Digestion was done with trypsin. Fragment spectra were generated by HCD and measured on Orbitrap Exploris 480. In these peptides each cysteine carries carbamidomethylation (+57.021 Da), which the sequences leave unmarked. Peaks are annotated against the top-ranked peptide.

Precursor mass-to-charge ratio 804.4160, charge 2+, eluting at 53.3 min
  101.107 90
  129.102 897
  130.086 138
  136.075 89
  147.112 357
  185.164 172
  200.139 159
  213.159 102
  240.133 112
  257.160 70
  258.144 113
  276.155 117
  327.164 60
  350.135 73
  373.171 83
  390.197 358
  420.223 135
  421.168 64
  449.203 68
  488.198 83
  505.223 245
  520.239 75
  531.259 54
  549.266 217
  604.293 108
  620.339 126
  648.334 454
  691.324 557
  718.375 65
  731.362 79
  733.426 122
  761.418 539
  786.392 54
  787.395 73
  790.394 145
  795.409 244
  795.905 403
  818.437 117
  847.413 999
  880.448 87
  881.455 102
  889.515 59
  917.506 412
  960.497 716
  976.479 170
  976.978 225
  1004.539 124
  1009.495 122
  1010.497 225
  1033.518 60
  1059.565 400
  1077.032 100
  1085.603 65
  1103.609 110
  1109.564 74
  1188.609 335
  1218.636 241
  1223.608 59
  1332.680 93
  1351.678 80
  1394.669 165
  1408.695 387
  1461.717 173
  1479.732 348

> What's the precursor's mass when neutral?
Computed: 1606.817 Da. Method: (m/z − 1.00728) × 2.

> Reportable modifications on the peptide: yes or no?
Nope.

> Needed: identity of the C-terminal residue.
K = lysine.

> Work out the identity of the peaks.
101.11,a1
129.10,y1-H2O
130.09,y1-NH3
136.08,immonium Y
147.11,y1
185.16,VI-CO internal
200.14,b2
213.16,VI internal
240.13,b3-NH3
257.16,b3
258.14,y2-H2O
276.16,y2
350.14,GYE internal
373.17,y3-NH3
390.20,y3
420.22,b4
421.17,AGYE internal
449.20,GYEV internal
488.20,y4-NH3
505.22,y4
531.26,b5-H2O
549.27,b5
604.29,y5
620.34,a6
648.33,b6
691.32,y6
731.36,b14^2
733.43,a7
761.42,b7
790.39,y7
795.41,parent-H2O^2
795.91,parent-NH3^2
818.44,b8
847.41,y8
889.52,a9
917.51,b9
960.50,y9
1004.54,b10
1059.57,y10
1085.60,b11-H2O
1103.61,b11
1188.61,y11
1218.64,b12
1332.68,b13
1351.68,y12
1408.70,y13
1461.72,b14
1479.73,y14

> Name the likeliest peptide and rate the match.
KAGYEVIGVSVDNEK
Estimated confidence: very high
Competing matches: none

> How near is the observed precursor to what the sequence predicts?
From the calculated m/z, 804.4174, an error of -1.7 ppm follows.

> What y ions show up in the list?
y1, y2, y3, y4, y5, y6, y7, y8, y9, y10, y11, y12, y13 and y14.

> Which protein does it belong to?
thioredoxin-dependent peroxiredoxin (DWX27_03315, A0A412PG88, Bacteroides intestinalis), residues 60 to 74; number of other genes with the same peptide: 6.

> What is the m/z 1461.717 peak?
The peak at m/z 1461.717 is assigned to b14, which represents the first 14 residues (KAGYEVIGVSVDNE), charge 1+.